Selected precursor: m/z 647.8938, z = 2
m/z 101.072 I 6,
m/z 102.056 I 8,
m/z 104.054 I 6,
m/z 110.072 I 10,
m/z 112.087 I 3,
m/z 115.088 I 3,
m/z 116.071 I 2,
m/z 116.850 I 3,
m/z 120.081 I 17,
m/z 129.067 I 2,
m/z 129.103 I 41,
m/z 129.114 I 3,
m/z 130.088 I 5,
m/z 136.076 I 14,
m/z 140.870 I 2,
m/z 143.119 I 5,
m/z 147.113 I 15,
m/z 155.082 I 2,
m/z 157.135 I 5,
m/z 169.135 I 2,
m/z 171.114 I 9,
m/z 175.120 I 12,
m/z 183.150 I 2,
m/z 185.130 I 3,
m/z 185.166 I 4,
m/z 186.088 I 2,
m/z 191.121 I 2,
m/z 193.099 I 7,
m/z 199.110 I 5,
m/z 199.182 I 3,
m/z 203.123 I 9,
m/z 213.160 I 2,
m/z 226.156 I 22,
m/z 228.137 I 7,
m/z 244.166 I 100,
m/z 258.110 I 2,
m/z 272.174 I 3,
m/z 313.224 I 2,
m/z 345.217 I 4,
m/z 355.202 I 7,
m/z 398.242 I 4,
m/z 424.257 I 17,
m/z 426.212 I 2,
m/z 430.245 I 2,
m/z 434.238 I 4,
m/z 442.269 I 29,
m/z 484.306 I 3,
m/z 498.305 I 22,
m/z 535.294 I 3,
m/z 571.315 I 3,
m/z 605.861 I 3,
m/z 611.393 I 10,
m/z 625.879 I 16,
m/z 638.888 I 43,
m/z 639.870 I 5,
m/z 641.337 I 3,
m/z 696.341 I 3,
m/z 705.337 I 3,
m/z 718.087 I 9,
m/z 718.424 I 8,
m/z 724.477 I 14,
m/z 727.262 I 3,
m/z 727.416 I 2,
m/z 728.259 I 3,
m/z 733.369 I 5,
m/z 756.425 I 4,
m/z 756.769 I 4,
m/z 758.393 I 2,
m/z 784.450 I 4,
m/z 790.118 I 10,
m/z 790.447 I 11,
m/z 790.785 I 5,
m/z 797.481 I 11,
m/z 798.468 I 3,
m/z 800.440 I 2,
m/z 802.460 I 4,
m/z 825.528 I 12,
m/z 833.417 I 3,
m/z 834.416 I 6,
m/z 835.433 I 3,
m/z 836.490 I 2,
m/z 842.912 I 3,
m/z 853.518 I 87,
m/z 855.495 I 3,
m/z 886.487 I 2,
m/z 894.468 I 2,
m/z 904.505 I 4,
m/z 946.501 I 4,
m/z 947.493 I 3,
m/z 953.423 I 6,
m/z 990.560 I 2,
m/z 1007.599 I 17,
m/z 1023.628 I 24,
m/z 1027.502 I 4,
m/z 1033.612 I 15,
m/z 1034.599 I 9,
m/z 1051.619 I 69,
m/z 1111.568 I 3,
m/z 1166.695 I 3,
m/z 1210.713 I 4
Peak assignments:
147.113 → y1 +K
244.166 → y2 +P
345.217 → y3 +T
442.269 → y4 +P
571.315 → y5 +E
797.481 → y7 +IL
498.305 → b4
611.393 → b5 +I
724.477 → b6 +L
853.518 → b7 +E
1051.619 → b9 +PT
129.103 → y1-H2O
130.088 → y1-NH3
226.156 → y2-H2O
424.257 → y4-H2O
836.490 → b7-NH3
1033.612 → b9-H2O
1034.599 → b9-NH3
129.114 → a1
825.528 → a7
1023.628 → a9
638.888 → p-H2O²⁺
171.114 → internal PT-CO
199.110 → internal PT
102.056 → Imm-E
112.087 → Imm-R-NH3
Peptide matches:
1. RLIDILEPTPK: confident, 99%
Molecular formula: C59H103N15O17
Error: +5.7 ppm
Intensity explained: 62%
Cleavages seen: 7 of 10
Measured neutral mass: 1293.773 Da

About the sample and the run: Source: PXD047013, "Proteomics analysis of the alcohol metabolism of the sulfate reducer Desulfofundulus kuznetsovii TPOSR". The sample comes from Desulfofundulus sp. TPOSR. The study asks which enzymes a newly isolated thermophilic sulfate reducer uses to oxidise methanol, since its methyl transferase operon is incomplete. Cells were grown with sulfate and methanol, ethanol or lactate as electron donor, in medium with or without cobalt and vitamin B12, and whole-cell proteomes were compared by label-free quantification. Conditions of this sample: strain: TPOSR (DSM 110707); genome: GCF_011393055.1; material: cells; treatment: lactate (20 mM) as electron donor; time: mid-exponential phase. Proteolysis: trypsin. MS2 spectra: HCD, acquired on Orbitrap Exploris 480.